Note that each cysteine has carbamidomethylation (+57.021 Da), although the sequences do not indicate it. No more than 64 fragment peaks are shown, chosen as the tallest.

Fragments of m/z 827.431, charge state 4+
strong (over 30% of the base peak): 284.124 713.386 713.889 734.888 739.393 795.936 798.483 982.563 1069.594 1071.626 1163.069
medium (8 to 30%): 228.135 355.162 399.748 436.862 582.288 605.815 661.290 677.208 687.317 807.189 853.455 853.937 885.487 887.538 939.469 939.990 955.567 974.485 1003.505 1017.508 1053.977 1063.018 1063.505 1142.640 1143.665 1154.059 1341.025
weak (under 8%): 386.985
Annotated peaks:
  734.888 y14-H2O^2+
  982.563 y9
  1069.594 y10
  739.393 b15^2+
  795.936 b16^2+
  798.483 y7
  1163.069 b23^2+
  853.455 b17^2+
  939.469 b19^2+
  974.485 b20-NH3^2+
  1063.018 b21^2+
  228.135 int(IN)
  1154.059 b23-H2O^2+
  605.815 b12^2+
  399.748 y7^2+
Proposed sequence: RQAGLGSSRPEAPLGLDDGSCLSPSPSLINVR
Reliability: 0.90
PTMs: only the fixed ones; Bond coverage: 9 of 31; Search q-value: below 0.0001; Species: Mus musculus

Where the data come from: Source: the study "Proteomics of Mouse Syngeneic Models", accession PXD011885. Biological source: Mus musculus. Conditions of this sample: strain: RENCA; tumor type: renal cancer; extract: membrane-enriched fraction. Proteolysis: trypsin. Acquisition: HCD on Q Exactive.